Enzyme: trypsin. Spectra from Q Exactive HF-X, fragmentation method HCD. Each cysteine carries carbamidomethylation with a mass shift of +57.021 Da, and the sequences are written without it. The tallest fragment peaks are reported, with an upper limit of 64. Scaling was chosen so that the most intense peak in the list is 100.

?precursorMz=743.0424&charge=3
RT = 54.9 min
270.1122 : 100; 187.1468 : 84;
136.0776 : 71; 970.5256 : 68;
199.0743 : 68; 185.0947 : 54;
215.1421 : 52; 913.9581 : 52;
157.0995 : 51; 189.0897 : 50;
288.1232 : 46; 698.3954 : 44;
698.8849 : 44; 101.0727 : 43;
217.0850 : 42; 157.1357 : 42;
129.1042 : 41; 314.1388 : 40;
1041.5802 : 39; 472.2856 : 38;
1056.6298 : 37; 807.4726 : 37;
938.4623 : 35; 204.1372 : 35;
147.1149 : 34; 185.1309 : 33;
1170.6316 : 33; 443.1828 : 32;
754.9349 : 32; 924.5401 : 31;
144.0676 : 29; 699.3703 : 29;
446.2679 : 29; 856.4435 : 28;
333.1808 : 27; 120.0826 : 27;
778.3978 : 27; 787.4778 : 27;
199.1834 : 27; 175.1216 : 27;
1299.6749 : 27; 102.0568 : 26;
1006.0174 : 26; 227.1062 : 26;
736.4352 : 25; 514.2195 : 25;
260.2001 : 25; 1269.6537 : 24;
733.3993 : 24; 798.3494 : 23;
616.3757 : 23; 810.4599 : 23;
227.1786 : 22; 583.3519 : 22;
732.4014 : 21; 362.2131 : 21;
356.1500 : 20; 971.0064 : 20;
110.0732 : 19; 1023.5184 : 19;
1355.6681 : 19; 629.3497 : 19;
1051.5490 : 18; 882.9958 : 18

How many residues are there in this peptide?
21 residues long.

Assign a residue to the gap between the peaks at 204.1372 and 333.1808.
gap=129.0436; residue=glutamate (E); residue mass=129.0426

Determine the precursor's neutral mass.
It is 2226.105 Da, since (m/z − 1.00728) × 3 gives that value.

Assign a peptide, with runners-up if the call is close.
  DTAIDGVSISKDDYMGIIEGK (0.99)

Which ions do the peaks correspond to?
| m/z | ion |
|---|---|
| 270.1122 | b3-H2O+ |
| 136.0776 | imm Y |
| 199.0743 | b2-H2O+ |
| 913.9581 | y17++ |
| 189.0897 | a2+ |
| 288.1232 | b3+ |
| 217.0850 | b2+ |
| 129.1042 | y1-H2O+ |
| 204.1372 | y2+ |
| 147.1149 | y1+ |
| 446.2679 | y4+ |
| 856.4435 | y16++ |
| 333.1808 | y3+ |
| 778.3978 | y14++ |
| 102.0568 | imm E |
| 1006.0174 | y19++ |
| 616.3757 | y6+ |
| 1355.6681 | y12+ |
Apparently also in the isolation window: SPEEAYAYLEALK (2+, m/z 742.38): b2+ 185.0947, y2+ 260.2001, b3+ 314.1388, b4+ 443.1828, b5+ 514.2195, y6+ 736.4352, y7+ 807.4726, y9+ 1041.5802